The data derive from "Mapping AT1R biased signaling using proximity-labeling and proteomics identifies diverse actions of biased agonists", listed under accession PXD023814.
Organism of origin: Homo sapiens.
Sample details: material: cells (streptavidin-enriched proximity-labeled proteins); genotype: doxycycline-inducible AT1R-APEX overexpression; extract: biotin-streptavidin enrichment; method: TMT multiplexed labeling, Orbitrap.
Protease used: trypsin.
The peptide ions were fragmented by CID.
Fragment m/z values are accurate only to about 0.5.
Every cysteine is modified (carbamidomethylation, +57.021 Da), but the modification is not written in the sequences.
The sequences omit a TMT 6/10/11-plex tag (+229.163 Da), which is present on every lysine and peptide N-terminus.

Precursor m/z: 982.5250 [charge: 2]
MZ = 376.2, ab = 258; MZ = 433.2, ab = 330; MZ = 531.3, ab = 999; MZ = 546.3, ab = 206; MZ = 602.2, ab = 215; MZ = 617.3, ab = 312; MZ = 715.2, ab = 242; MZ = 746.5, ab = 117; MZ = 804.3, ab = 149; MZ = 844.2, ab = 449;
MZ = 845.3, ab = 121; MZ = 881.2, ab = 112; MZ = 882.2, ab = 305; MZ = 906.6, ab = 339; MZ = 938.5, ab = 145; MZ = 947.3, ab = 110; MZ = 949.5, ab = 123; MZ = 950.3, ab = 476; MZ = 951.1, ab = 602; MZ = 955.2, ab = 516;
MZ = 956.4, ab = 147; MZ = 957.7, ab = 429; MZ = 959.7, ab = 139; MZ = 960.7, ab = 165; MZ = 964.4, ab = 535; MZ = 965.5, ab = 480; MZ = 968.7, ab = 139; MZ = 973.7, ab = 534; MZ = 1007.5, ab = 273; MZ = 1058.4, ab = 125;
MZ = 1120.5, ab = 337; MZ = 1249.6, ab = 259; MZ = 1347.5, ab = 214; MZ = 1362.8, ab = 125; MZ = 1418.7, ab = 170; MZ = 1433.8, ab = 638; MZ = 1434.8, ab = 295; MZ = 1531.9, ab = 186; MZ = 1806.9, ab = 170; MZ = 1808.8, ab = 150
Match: EGDALELTCEAIGK
Chance of being right: 0.99
Modified residues: only the fixed ones
Calculated monoisotopic mass: 1963.0338 Da
Precursor mass error: +0.8 ppm
Explained intensity: 58%
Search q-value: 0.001
Protein: Cell adhesion molecule 1 (CADM1, Q9BY67)
Protein's organism: Homo sapiens
Peak annotations:
MZ = 376.2, ab = 258, annotation = y1; MZ = 433.2, ab = 330, annotation = y2; MZ = 531.3, ab = 999, annotation = b3; MZ = 546.3, ab = 206, annotation = y3; MZ = 602.2, ab = 215, annotation = b4; MZ = 617.3, ab = 312, annotation = y4; MZ = 715.2, ab = 242, annotation = b5; MZ = 746.5, ab = 117, annotation = y5; MZ = 804.3, ab = 149, annotation = ?; MZ = 844.2, ab = 449, annotation = b6;
MZ = 845.3, ab = 121, annotation = b6 M+1; MZ = 881.2, ab = 112, annotation = ?; MZ = 882.2, ab = 305, annotation = ?; MZ = 906.6, ab = 339, annotation = y6; MZ = 938.5, ab = 145, annotation = ?; MZ = 947.3, ab = 110, annotation = ?; MZ = 949.5, ab = 123, annotation = ?; MZ = 950.3, ab = 476, annotation = ?; MZ = 951.1, ab = 602, annotation = ?; MZ = 955.2, ab = 516, annotation = ?;
MZ = 956.4, ab = 147, annotation = ?; MZ = 957.7, ab = 429, annotation = ?; MZ = 959.7, ab = 139, annotation = ?; MZ = 960.7, ab = 165, annotation = ?; MZ = 964.4, ab = 535, annotation = ?; MZ = 965.5, ab = 480, annotation = ?; MZ = 968.7, ab = 139, annotation = ?; MZ = 973.7, ab = 534, annotation = parent-H2O 2+; MZ = 1007.5, ab = 273, annotation = y7; MZ = 1058.4, ab = 125, annotation = b8;
MZ = 1120.5, ab = 337, annotation = y8; MZ = 1249.6, ab = 259, annotation = y9; MZ = 1347.5, ab = 214, annotation = b10; MZ = 1362.8, ab = 125, annotation = y10; MZ = 1418.7, ab = 170, annotation = b11; MZ = 1433.8, ab = 638, annotation = y11; MZ = 1434.8, ab = 295, annotation = y11 M+1; MZ = 1531.9, ab = 186, annotation = b12 or y12-NH3; MZ = 1806.9, ab = 170, annotation = ?; MZ = 1808.8, ab = 150, annotation = ?